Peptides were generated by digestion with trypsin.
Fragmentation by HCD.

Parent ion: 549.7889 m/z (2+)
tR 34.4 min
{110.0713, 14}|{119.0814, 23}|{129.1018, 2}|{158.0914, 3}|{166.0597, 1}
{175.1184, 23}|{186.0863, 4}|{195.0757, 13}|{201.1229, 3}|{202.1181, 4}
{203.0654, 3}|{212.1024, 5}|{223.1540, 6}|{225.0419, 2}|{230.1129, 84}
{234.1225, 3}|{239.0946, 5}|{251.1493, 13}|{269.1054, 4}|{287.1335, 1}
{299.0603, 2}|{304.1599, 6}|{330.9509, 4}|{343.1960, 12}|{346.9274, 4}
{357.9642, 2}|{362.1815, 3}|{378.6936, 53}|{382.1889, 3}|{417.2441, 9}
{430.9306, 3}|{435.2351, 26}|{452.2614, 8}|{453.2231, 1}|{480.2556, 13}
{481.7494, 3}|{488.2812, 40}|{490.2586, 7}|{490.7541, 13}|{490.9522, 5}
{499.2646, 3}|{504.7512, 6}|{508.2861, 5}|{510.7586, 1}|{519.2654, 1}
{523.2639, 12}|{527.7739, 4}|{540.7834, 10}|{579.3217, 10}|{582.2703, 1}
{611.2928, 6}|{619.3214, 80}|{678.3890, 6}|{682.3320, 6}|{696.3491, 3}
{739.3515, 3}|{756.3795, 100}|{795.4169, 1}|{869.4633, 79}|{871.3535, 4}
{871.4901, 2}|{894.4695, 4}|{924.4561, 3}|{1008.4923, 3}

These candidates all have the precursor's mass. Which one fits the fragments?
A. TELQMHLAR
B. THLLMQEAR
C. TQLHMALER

C; TQLHMALER. Compare the matched b and y ions: 3 for A, 3 for B and 17 for C.

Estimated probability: 99%
Annotation: 175.12 y1, 304.16 y2, 417.24 y3, 488.28 y4, 619.32 y5, 756.38 y6, 378.69 y6++, 869.46 y7, 435.24 y7++, 499.26 y8++, 230.11 b2, 343.20 b3, 480.26 b4, 611.29 b5, 682.33 b6, 795.42 b7, 924.46 b8, 158.09 y1-NH3, 287.13 y2-NH3, 739.35 y6-NH3, 490.26 y8-H2O++, 490.75 y8-NH3++, 212.10 b2-H2O, 202.12 a2, 452.26 a4, 540.78 precursor-H2O++, 223.15 int. LH-CO, 251.15 int. LH, 269.11 int. HM, 382.19 int. LHM, 453.22 int. LHMA, 110.07 H immonium